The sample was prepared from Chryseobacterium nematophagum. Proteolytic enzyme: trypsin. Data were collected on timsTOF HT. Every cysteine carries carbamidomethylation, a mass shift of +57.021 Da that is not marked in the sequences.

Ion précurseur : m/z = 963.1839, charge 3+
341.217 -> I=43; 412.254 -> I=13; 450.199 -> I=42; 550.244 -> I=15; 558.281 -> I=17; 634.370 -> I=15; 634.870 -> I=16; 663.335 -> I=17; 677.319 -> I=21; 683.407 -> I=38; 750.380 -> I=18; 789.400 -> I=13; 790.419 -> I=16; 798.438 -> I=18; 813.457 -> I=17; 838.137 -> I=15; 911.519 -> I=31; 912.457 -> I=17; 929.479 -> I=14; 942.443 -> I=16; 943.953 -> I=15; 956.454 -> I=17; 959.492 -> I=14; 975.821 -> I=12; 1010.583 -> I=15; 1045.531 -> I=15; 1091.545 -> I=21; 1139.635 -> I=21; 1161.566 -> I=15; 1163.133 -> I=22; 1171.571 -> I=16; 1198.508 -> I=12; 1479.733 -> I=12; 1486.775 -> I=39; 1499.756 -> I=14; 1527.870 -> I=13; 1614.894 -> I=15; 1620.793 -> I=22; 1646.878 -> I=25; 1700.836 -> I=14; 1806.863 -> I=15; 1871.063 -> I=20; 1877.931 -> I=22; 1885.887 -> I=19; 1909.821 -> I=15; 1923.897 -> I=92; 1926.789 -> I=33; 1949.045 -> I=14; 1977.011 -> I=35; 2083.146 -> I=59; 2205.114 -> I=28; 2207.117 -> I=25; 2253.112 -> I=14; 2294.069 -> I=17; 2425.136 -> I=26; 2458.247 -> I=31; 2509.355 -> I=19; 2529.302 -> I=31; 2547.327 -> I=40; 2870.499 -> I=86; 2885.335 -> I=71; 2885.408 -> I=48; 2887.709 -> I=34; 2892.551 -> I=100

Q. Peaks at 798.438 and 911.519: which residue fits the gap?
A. The peaks are 113.081 apart, matching leucine or isoleucine (L/I) with residue mass 113.084.

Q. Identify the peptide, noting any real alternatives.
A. TNYALNQPDKQSFIKEVLDGLTAPPK - very high

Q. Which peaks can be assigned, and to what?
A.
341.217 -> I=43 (y3); 412.254 -> I=13 (y4); 450.199 -> I=42 (b4); 550.244 -> I=15 (n/a); 558.281 -> I=17 (n/a); 634.370 -> I=15 (y12 2+); 634.870 -> I=16 (y12 2+ M+1); 663.335 -> I=17 (n/a); 677.319 -> I=21 (b6); 683.407 -> I=38 (y7); 750.380 -> I=18 (n/a); 789.400 -> I=13 (n/a); 790.419 -> I=16 (n/a); 798.438 -> I=18 (y8); 813.457 -> I=17 (n/a); 838.137 -> I=15 (n/a); 911.519 -> I=31 (y9); 912.457 -> I=17 (n/a); 929.479 -> I=14 (n/a); 942.443 -> I=16 (n/a); 943.953 -> I=15 (n/a); 956.454 -> I=17 (n/a); 959.492 -> I=14 (n/a); 975.821 -> I=12 (n/a); 1010.583 -> I=15 (y10); 1045.531 -> I=15 (b18 2+); 1091.545 -> I=21 (n/a); 1139.635 -> I=21 (y11); 1161.566 -> I=15 (n/a); 1163.133 -> I=22 (y21 2+); 1171.571 -> I=16 (n/a); 1198.508 -> I=12 (n/a); 1479.733 -> I=12 (n/a); 1486.775 -> I=39 (n/a); 1499.756 -> I=14 (n/a); 1527.870 -> I=13 (y14); 1614.894 -> I=15 (y15); 1620.793 -> I=22 (b14); 1646.878 -> I=25 (n/a); 1700.836 -> I=14 (n/a); 1806.863 -> I=15 (n/a); 1871.063 -> I=20 (y17); 1877.931 -> I=22 (b16); 1885.887 -> I=19 (n/a); 1909.821 -> I=15 (n/a); 1923.897 -> I=92 (n/a); 1926.789 -> I=33 (n/a); 1949.045 -> I=14 (n/a); 1977.011 -> I=35 (b17); 2083.146 -> I=59 (y19); 2205.114 -> I=28 (b19); 2207.117 -> I=25 (n/a); 2253.112 -> I=14 (n/a); 2294.069 -> I=17 (n/a); 2425.136 -> I=26 (n/a); 2458.247 -> I=31 (b22-H2O); 2509.355 -> I=19 (y23); 2529.302 -> I=31 (b23-H2O); 2547.327 -> I=40 (b23); 2870.499 -> I=86 (n/a); 2885.335 -> I=71 (n/a); 2885.408 -> I=48 (n/a); 2887.709 -> I=34 (n/a); 2892.551 -> I=100 (n/a)

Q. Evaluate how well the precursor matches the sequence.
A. By calculation the m/z is 963.1782, which means an error of +5.9 ppm.

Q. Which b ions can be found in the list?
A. b4, b6, b14, b16, b17, b18, b19 and b23.